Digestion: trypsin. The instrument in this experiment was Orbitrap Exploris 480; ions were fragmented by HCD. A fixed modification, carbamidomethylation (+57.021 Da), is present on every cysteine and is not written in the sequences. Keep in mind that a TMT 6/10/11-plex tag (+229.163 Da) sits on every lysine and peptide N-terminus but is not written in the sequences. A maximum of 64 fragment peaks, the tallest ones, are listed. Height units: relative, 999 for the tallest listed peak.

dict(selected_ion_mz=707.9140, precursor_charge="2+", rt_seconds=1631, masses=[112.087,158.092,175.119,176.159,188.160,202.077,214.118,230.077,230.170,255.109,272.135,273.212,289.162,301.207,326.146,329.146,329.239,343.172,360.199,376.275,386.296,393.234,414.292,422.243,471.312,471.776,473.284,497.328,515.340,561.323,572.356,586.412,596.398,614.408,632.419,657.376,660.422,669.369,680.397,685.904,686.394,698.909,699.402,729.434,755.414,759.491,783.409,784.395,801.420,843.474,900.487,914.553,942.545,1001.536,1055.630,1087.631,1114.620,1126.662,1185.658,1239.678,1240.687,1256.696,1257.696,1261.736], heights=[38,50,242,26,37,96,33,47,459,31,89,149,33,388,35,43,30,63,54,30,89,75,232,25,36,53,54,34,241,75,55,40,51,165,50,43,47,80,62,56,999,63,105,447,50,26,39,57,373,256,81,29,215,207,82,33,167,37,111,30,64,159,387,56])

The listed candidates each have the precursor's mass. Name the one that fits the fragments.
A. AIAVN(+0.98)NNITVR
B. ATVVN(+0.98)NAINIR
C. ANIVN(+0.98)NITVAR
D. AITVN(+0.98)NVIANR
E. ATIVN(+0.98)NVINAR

The peptide is AITVN(+0.98)NVIANR (D).

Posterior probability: 0.99
Assigned peaks:
112.087	imm(R-NH3)
158.092	y1-NH3
175.119	y1
214.118	NV internal
230.077	N(+0.98)N internal
230.170	cleaved tag
272.135	y2-NH3
273.212	a1
289.162	y2
301.207	b1
329.146	VN(+0.98)N internal
343.172	y3-NH3
360.199	y3
386.296	a2
414.292	b2
473.284	y4
497.328	b3-H2O
515.340	b3
572.356	y5
586.412	a4
596.398	b4-H2O
614.408	b4
669.369	y6-NH3
686.394	y6
698.909	precursor-H2O²⁺
699.402	precursor-NH3²⁺
729.434	b5
784.395	y7-NH3
801.420	y7
843.474	b6
900.487	y8
914.553	a7
942.545	b7
1001.536	y9
1055.630	b8
1114.620	y10
1126.662	b9